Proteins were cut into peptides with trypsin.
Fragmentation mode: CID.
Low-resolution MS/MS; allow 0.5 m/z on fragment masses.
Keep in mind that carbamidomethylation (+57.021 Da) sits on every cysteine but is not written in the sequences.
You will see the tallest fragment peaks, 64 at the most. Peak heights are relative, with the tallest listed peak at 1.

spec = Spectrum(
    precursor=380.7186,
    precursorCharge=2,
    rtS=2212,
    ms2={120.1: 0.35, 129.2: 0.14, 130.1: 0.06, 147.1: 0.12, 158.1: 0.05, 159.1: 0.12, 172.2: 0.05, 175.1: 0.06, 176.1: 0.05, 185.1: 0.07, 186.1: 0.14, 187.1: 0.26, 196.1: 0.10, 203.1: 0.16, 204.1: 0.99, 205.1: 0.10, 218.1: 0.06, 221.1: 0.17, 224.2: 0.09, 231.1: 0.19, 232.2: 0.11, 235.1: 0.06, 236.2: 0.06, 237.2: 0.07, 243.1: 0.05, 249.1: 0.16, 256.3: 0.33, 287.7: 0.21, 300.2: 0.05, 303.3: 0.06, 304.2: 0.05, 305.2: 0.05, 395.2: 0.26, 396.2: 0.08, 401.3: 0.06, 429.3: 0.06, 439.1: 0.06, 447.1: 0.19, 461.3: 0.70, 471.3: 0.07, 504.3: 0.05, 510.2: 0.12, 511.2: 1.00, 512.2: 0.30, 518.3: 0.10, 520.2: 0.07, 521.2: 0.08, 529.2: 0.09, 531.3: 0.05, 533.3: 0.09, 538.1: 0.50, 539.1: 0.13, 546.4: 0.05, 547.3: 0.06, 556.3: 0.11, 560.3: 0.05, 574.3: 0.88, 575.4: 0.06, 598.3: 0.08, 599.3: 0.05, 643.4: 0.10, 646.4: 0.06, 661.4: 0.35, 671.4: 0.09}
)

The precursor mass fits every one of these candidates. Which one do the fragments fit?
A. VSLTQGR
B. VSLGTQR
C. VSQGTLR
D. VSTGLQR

Result: A, VSLTQGR. The counts of b and y ions that match are 11 for A, 9 for B, 5 for C and 7 for D.

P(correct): 0.99
Marked peaks: 511.2 = b5-H2O | 574.3 = y5 | 461.3 = y4 | 661.4 = y6 | 187.1 = b2 | 287.7 = y5²⁺ | 231.1 = y4²⁺ | 159.1 = a2 | 232.2 = y2 | 643.4 = y6-H2O | 529.2 = b5 | 401.3 = b4 | 575.4 = y5+i | 175.1 = y1 | 300.2 = b3 | 158.1 = y1-NH3